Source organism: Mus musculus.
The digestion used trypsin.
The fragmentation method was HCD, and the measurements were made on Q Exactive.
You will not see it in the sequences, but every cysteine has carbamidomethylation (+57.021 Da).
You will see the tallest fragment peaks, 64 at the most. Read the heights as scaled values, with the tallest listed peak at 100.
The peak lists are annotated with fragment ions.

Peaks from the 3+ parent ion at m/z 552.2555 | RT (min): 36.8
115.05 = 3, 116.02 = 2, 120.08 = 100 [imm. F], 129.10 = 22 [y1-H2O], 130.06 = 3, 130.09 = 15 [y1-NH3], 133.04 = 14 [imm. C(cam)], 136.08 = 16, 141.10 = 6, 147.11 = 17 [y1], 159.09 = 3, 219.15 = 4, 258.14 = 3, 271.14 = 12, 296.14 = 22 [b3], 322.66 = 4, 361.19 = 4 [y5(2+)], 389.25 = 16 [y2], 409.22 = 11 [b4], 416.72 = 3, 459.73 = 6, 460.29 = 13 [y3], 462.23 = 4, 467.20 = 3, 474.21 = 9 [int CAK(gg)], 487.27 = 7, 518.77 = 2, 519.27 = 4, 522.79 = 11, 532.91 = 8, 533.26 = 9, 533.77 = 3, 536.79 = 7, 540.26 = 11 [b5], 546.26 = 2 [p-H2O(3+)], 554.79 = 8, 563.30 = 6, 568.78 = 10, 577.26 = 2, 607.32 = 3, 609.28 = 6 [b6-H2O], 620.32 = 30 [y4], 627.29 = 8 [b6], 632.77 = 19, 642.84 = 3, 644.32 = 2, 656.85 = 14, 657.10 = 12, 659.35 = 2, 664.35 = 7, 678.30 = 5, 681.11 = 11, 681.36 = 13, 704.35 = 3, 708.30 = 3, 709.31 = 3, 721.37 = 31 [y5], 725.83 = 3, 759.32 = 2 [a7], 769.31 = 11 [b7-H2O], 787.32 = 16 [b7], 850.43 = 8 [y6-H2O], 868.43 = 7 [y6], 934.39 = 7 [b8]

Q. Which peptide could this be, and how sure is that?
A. TGHLMSCFTCAK(gg)K, 99%

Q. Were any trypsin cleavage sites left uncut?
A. None present.